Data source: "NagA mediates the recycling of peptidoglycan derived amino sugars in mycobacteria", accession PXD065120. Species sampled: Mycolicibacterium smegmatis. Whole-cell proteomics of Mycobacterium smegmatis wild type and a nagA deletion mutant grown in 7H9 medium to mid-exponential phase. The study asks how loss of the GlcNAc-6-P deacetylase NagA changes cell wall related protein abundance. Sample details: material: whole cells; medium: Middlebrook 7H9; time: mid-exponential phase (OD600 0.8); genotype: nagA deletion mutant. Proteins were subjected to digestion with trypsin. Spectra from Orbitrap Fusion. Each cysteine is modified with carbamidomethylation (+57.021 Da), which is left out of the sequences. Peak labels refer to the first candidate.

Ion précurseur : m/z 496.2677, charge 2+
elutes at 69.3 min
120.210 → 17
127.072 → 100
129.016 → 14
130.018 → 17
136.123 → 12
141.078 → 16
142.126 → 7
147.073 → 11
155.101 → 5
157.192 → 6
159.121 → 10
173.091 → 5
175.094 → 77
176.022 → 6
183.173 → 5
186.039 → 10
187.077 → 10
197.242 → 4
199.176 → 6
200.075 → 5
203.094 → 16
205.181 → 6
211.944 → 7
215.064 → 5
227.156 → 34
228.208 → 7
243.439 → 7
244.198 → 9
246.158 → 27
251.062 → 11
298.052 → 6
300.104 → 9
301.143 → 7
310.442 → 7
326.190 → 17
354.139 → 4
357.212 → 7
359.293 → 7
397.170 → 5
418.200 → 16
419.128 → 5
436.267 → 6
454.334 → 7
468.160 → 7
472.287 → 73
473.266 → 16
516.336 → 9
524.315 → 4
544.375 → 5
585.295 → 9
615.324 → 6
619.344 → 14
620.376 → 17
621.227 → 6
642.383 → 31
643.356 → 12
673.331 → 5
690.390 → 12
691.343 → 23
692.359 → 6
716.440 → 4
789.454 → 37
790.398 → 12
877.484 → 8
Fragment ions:
- 472.287: y(4)
- 642.383: y(6) +GL
- 789.454: y(7) +F
- 357.212: y(3)-H2O
- 175.094: a(2)
Putative IDs:
1) AMFGLPEVK [highly likely, 90%]
Monoisotopic mass: 990.5208 Da
Error: +0.0 ppm
Order not fixed by the main ion series: A1-M2, G4-L5, P6-K9